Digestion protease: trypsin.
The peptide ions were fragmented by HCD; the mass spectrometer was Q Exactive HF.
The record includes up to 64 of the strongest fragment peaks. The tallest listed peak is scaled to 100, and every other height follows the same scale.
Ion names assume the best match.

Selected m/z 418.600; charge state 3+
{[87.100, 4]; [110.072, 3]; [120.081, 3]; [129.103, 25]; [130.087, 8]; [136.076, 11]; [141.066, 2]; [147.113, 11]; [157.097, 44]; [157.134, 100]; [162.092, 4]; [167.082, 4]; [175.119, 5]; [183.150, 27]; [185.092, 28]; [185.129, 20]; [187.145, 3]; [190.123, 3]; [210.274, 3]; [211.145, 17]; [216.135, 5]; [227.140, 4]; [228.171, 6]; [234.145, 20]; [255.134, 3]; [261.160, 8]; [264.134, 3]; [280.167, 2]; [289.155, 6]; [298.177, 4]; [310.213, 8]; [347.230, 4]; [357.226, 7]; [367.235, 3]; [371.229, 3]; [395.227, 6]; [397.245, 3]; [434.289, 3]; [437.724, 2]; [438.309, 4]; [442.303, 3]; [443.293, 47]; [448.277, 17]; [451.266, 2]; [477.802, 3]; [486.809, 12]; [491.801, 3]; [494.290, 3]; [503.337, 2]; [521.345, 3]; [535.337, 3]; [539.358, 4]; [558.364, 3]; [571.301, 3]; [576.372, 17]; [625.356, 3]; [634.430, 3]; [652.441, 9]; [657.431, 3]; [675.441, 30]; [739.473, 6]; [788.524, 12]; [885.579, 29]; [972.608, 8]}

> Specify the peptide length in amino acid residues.
12 residues in total.

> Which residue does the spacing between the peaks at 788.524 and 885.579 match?
The residue matching the gap of 97.055 is proline (P), residue mass 97.053.

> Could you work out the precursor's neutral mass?
By the relation M = (m/z − 1.00728) × 3, M is 1252.778 Da.

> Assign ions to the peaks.
147.113 is y(1) | 234.145 is y(2) | 347.230 is y(3) | 448.277 is y(4) | 576.372 is y(5) | 675.441 is y(6) | 788.524 is y(7) | 885.579 is y(8) | 443.293 is y(8)++ | 972.608 is y(9) | 486.809 is y(9)++ | 535.337 is y(10)++ | 357.226 is y(10)+++ | 185.129 is b(2) | 129.103 is y(1)-H2O | 130.087 is y(1)-NH3 | 216.135 is y(2)-H2O | 558.364 is y(5)-H2O | 657.431 is y(6)-H2O | 434.289 is y(8)-H2O++ | 477.802 is y(9)-H2O++ | 157.134 is a(2) | 157.097 is internal-PS-CO | 167.082 is internal-PS-H2O | 183.150 is internal-LP-CO | 185.092 is internal-PS | 211.145 is internal-LP | 228.171 is internal-VK | 280.167 is internal-LPS-H2O | 298.177 is internal-LPS | 310.213 is internal-PIV | 395.227 is internal-LPSP | 397.245 is internal-SPIV | 438.309 is internal-PIVK | 442.303 is internal-IVKT | 539.358 is internal-PIVKT | 652.441 is internal-PIVKTI

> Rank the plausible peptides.
ALPSPIVKTISK
Reliability: high